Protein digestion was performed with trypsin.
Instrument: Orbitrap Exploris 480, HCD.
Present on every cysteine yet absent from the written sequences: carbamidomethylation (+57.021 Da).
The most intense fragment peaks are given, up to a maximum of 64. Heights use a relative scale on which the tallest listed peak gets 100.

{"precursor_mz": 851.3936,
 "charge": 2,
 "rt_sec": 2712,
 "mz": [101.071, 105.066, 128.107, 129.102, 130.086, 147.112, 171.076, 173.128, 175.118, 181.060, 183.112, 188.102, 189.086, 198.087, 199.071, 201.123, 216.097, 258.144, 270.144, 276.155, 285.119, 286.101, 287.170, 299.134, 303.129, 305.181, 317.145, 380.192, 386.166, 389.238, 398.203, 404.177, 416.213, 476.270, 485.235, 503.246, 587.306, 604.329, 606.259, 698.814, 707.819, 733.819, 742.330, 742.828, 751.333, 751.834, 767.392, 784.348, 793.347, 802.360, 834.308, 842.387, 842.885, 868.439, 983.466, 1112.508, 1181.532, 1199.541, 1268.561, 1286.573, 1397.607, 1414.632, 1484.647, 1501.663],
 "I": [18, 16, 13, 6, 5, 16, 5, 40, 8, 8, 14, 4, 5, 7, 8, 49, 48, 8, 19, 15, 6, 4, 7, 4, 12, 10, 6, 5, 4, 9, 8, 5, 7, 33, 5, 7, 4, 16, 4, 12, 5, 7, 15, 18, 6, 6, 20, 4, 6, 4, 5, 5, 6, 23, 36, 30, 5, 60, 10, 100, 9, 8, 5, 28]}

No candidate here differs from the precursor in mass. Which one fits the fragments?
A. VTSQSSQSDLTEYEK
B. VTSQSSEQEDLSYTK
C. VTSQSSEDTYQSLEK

(C)
In terms of matched b and y ions, the counts are 12 for A, 12 for B and 18 for C.

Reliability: very high
Interpreted peaks: 1286.573 = y11, 1199.541 = y10, 201.123 = b2, 216.097 = SQ internal, 173.128 = a2, 983.466 = y8, 476.270 = y4, 1112.508 = y9, 1501.663 = y13, 868.439 = y7, 767.392 = y6, 270.144 = b3-H2O, 101.071 = imm Q, 742.828 = y13-NH3(2+), 604.329 = y5, 147.112 = y1, 742.330 = y13-H2O(2+), 276.155 = y2, 183.112 = b2-H2O, 698.814 = y12-H2O(2+), 303.129 = SQS internal, 1268.561 = y11-H2O, 1397.607 = y12-NH3, 389.238 = y3, 258.144 = y2-H2O, 1414.632 = y12, 398.203 = b4-H2O, 416.213 = b4, 503.246 = b5, 198.087 = SQ-H2O internal, 317.145 = TSQ internal, 842.885 = prec-NH3(2+), 751.834 = y13(2+) M+1, 751.333 = y13(2+), 793.347 = y14-NH3(2+), 129.102 = y1-H2O, 285.119 = SQS-H2O internal, 707.819 = y12(2+), 1484.647 = y13-NH3, 1181.532 = y10-H2O, 171.076 = TS-H2O internal, 485.235 = b5-H2O, 404.177 = TSQS internal, 842.387 = prec-H2O(2+), 130.086 = y1-NH3, 189.086 = TS internal, 587.306 = y5-NH3, 188.102 = SQ-CO internal, 299.134 = TSQ-H2O internal